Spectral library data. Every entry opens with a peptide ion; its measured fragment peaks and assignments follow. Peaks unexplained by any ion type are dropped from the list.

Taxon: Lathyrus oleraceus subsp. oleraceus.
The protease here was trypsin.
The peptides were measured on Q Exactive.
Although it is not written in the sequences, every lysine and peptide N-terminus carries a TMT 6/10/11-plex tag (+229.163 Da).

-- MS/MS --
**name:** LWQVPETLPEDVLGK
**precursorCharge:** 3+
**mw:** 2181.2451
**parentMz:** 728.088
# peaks
m/z: 1196.690, y: 33, ion: b8; m/z: 1083.604, y: 128, ion: b7; m/z: 1065.594, y: 118, ion: b7-18; m/z: 1055.607, y: 29, ion: a7; m/z: 986.572, y: 222, ion: y7; m/z: 982.555, y: 104, ion: b6; m/z: 954.559, y: 25, ion: a6; m/z: 889.516, y: 48, ion: y6; m/z: 760.476, y: 131, ion: y5; m/z: 756.460, y: 799, ion: b4
m/z: 657.392, y: 999, ion: b3; m/z: 645.449, y: 113, ion: y4; m/z: 629.397, y: 162, ion: a3; m/z: 546.383, y: 413, ion: y3; m/z: 529.334, y: 240, ion: b2; m/z: 501.339, y: 34, ion: a2; m/z: 455.213, y: 16, ion: LPED internal; m/z: 441.198, y: 71, ion: PEDV internal; m/z: 433.297, y: 680, ion: y2; m/z: 376.275, y: 150, ion: y1
m/z: 343.254, y: 217, ion: b1; m/z: 342.129, y: 473, ion: PED internal; m/z: 328.150, y: 114, ion: PET internal; m/z: 315.259, y: 75, ion: a1; m/z: 315.145, y: 17, ion: WQ internal; m/z: 310.140, y: 274, ion: PET-18 internal; m/z: 245.077, y: 15, ion: ED internal; m/z: 230.170, y: 288, ion: tag ion; m/z: 227.103, y: 260, ion: PE internal; m/z: 199.108, y: 172, ion: PE-28 internal
Chance of being right: 0.99

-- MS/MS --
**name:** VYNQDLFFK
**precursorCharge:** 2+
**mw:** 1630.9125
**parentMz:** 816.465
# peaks
m/z: 1109.588, y: 41, ion: b7; m/z: 962.515, y: 44, ion: b6; m/z: 898.523, y: 50, ion: y5; m/z: 849.431, y: 296, ion: b5; m/z: 832.402, y: 27, ion: b5-17; m/z: 783.494, y: 123, ion: y4; m/z: 734.404, y: 65, ion: b4; m/z: 706.411, y: 18, ion: a4; m/z: 670.413, y: 113, ion: y3; m/z: 606.345, y: 70, ion: b3
m/z: 578.350, y: 16, ion: a3; m/z: 523.344, y: 187, ion: y2; m/z: 521.197, y: 21, ion: YNQD internal; m/z: 492.300, y: 93, ion: b2; m/z: 464.305, y: 46, ion: a2; m/z: 376.275, y: 190, ion: y1; m/z: 358.135, y: 36, ion: NQD internal; m/z: 329.238, y: 253, ion: b1; m/z: 301.244, y: 286, ion: a1; m/z: 230.170, y: 999, ion: tag ion
m/z: 136.076, y: 37, ion: Y immonium; m/z: 120.081, y: 63, ion: F immonium
Chance of being right: 0.99

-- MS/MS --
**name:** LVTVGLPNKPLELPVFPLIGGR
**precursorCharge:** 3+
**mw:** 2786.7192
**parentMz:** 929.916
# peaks
m/z: 2787.739, y: 78, ion: precursor; m/z: 1976.191, y: 303, ion: y16; m/z: 1833.157, y: 96, ion: b13; m/z: 1765.094, y: 42, ion: y14; m/z: 1720.080, y: 217, ion: b12; m/z: 1692.081, y: 57, ion: a12; m/z: 1591.039, y: 43, ion: b11; m/z: 1563.046, y: 38, ion: a11; m/z: 1407.838, y: 544, ion: y13; m/z: 1380.896, y: 205, ion: b9
m/z: 1352.901, y: 152, ion: a9; m/z: 1310.780, y: 31, ion: y12; m/z: 1197.696, y: 67, ion: y11; m/z: 1068.656, y: 206, ion: y10; m/z: 955.572, y: 372, ion: y9; m/z: 908.542, y: 67, ion: PNKPLE internal; m/z: 812.544, y: 235, ion: b6; m/z: 784.550, y: 80, ion: a6; m/z: 779.498, y: 32, ion: PNKPL internal; m/z: 759.450, y: 98, ion: y7
m/z: 699.460, y: 483, ion: b5; m/z: 642.439, y: 149, ion: b4; m/z: 624.429, y: 51, ion: b4-18; m/z: 614.442, y: 46, ion: a4; m/z: 612.382, y: 160, ion: y6; m/z: 595.354, y: 52, ion: y6-17; m/z: 569.361, y: 93, ion: PNK internal; m/z: 554.331, y: 39, ion: PVFPL internal; m/z: 543.370, y: 309, ion: b3; m/z: 525.361, y: 64, ion: b3-18
m/z: 442.323, y: 278, ion: b2; m/z: 414.327, y: 69, ion: a2; m/z: 402.245, y: 27, ion: y4; m/z: 385.220, y: 29, ion: y4-17; m/z: 358.213, y: 45, ion: FPL internal; m/z: 344.197, y: 40, ion: PVF internal; m/z: 343.254, y: 389, ion: b1; m/z: 340.186, y: 60, ion: PLE internal; m/z: 324.227, y: 43, ion: PLI internal; m/z: 315.259, y: 199, ion: a1
m/z: 289.162, y: 55, ion: y3; m/z: 230.170, y: 999, ion: tag ion; m/z: 212.103, y: 33, ion: PN internal; m/z: 211.144, y: 149, ion: LP internal; m/z: 197.129, y: 68, ion: PV internal; m/z: 183.149, y: 89, ion: LP-28 internal; m/z: 175.119, y: 102, ion: y1; m/z: 169.133, y: 56, ion: PV-28 internal; m/z: 158.092, y: 37, ion: y1-17; m/z: 120.081, y: 55, ion: F immonium
Chance of being right: 0.99

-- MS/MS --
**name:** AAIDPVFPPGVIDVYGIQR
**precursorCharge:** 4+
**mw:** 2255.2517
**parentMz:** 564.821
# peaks
m/z: 850.444, y: 138, ion: y7; m/z: 796.476, y: 182, ion: b6; m/z: 735.419, y: 128, ion: y6; m/z: 697.410, y: 138, ion: b5; m/z: 636.345, y: 199, ion: y5; m/z: 600.355, y: 999, ion: b4; m/z: 579.316, y: 114, ion: PPGVID internal; m/z: 485.328, y: 126, ion: b3; m/z: 473.284, y: 263, ion: y4; m/z: 464.287, y: 79, ion: PPGVI internal
m/z: 457.335, y: 63, ion: a3; m/z: 456.257, y: 51, ion: y4-17; m/z: 372.244, y: 183, ion: b2; m/z: 351.202, y: 97, ion: PPGV internal; m/z: 301.207, y: 169, ion: b1; m/z: 286.151, y: 112, ion: y2-17; m/z: 254.150, y: 118, ion: PGV internal; m/z: 252.135, y: 98, ion: PPG internal; m/z: 230.170, y: 332, ion: tag ion; m/z: 175.119, y: 145, ion: y1
m/z: 158.092, y: 41, ion: y1-17; m/z: 155.081, y: 123, ion: PG internal; m/z: 136.076, y: 242, ion: Y immonium; m/z: 120.081, y: 516, ion: F immonium
Chance of being right: 0.99

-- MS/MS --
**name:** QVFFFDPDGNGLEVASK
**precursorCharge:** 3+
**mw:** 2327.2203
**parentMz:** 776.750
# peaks
m/z: 1453.694, y: 53, ion: b11; m/z: 1225.613, y: 58, ion: b8; m/z: 1207.605, y: 91, ion: b8-18; m/z: 1013.529, y: 999, ion: b6; m/z: 898.503, y: 265, ion: b5; m/z: 870.506, y: 107, ion: a5; m/z: 762.455, y: 351, ion: y5; m/z: 751.433, y: 564, ion: b4; m/z: 744.442, y: 83, ion: y5-18; m/z: 723.439, y: 118, ion: a4
m/z: 633.413, y: 654, ion: y4; m/z: 604.365, y: 670, ion: b3; m/z: 576.371, y: 117, ion: a3; m/z: 534.345, y: 776, ion: y3; m/z: 463.308, y: 654, ion: y2; m/z: 457.297, y: 555, ion: b2; m/z: 441.173, y: 258, ion: PDGNG internal; m/z: 429.302, y: 139, ion: a2; m/z: 384.151, y: 75, ion: PDGN internal; m/z: 376.275, y: 513, ion: y1
m/z: 358.228, y: 576, ion: b1; m/z: 330.234, y: 157, ion: a1; m/z: 270.108, y: 89, ion: PDG internal; m/z: 243.134, y: 53, ion: LE internal; m/z: 230.170, y: 735, ion: tag ion; m/z: 229.093, y: 77, ion: GNG internal; m/z: 213.087, y: 191, ion: DP internal; m/z: 185.092, y: 92, ion: DP-28 internal; m/z: 172.072, y: 65, ion: GN internal; m/z: 171.113, y: 64, ion: GL internal
m/z: 143.118, y: 58, ion: GL-28 internal; m/z: 120.081, y: 313, ion: F immonium
Chance of being right: 0.99

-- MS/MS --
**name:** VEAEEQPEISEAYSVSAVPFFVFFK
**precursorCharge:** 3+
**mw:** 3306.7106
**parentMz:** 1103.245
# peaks
m/z: 1254.643, y: 50, ion: b9; m/z: 1160.671, y: 325, ion: y7; m/z: 1141.560, y: 226, ion: b8; m/z: 916.551, y: 41, ion: y5; m/z: 915.462, y: 999, ion: b6; m/z: 897.451, y: 42, ion: b6-18; m/z: 887.464, y: 107, ion: a6; m/z: 787.403, y: 325, ion: b5; m/z: 769.481, y: 80, ion: y4; m/z: 759.407, y: 49, ion: a5
m/z: 670.413, y: 225, ion: y3; m/z: 658.361, y: 251, ion: b4; m/z: 627.299, y: 36, ion: PEISEA internal; m/z: 556.260, y: 19, ion: PEISE internal; m/z: 529.315, y: 115, ion: b3; m/z: 523.343, y: 151, ion: y2; m/z: 491.265, y: 27, ion: VPFF internal; m/z: 458.280, y: 101, ion: b2; m/z: 427.219, y: 20, ion: PEIS internal; m/z: 392.197, y: 137, ion: PFF internal
m/z: 376.276, y: 133, ion: y1; m/z: 340.186, y: 73, ion: PEI internal; m/z: 329.239, y: 30, ion: b1; m/z: 301.244, y: 38, ion: a1; m/z: 295.143, y: 18, ion: FF internal; m/z: 288.119, y: 61, ion: SEA internal; m/z: 267.149, y: 20, ion: FF-28 internal; m/z: 245.128, y: 185, ion: PF internal; m/z: 230.170, y: 171, ion: tag ion; m/z: 227.103, y: 322, ion: PE internal
m/z: 226.119, y: 24, ion: QP internal; m/z: 217.133, y: 98, ion: PF-28 internal; m/z: 217.082, y: 56, ion: SE internal; m/z: 199.108, y: 71, ion: PE-28 internal; m/z: 187.107, y: 18, ion: SV internal; m/z: 136.075, y: 83, ion: Y immonium; m/z: 120.081, y: 82, ion: F immonium
Chance of being right: 0.99